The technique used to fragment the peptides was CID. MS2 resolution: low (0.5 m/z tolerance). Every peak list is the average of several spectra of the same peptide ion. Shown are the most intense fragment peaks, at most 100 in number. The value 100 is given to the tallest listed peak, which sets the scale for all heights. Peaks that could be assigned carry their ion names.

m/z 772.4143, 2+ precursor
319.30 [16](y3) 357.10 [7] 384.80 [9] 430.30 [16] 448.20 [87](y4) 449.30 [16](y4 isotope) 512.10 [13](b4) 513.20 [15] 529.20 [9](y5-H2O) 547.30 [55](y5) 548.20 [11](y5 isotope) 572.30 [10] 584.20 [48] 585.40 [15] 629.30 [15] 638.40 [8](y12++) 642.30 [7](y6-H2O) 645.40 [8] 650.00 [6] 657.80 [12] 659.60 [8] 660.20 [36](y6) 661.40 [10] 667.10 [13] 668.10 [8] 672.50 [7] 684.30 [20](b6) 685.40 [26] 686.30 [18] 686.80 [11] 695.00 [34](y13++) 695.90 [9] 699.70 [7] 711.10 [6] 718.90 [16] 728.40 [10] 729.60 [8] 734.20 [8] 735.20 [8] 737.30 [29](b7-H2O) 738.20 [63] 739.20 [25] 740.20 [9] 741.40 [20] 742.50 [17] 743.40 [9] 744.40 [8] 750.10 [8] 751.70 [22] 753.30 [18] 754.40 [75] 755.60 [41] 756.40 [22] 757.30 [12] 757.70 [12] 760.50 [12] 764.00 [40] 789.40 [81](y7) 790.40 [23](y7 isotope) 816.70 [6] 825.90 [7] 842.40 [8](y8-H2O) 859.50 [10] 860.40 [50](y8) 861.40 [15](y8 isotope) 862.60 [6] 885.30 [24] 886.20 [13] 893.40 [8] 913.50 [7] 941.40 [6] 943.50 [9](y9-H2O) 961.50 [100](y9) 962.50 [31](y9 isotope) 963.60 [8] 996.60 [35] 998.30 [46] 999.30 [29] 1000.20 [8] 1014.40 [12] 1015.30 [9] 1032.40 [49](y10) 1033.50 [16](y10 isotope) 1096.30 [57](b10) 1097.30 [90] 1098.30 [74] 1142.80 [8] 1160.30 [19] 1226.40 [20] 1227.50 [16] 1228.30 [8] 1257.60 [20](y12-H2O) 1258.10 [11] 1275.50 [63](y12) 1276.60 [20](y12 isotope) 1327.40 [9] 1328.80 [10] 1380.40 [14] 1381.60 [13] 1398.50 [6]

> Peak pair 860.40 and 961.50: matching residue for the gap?
Gap 101.10: threonine (T), residue mass 101.05.

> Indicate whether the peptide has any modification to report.
Yes, record acetylation on the N-terminus.

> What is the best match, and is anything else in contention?
(ac)-LIDQATAEIVETAK
Match probability: 0.99

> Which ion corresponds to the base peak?
The signal at m/z 961.50 is annotated y9: the last 9 residues (TAEIVETAK), charge 1+.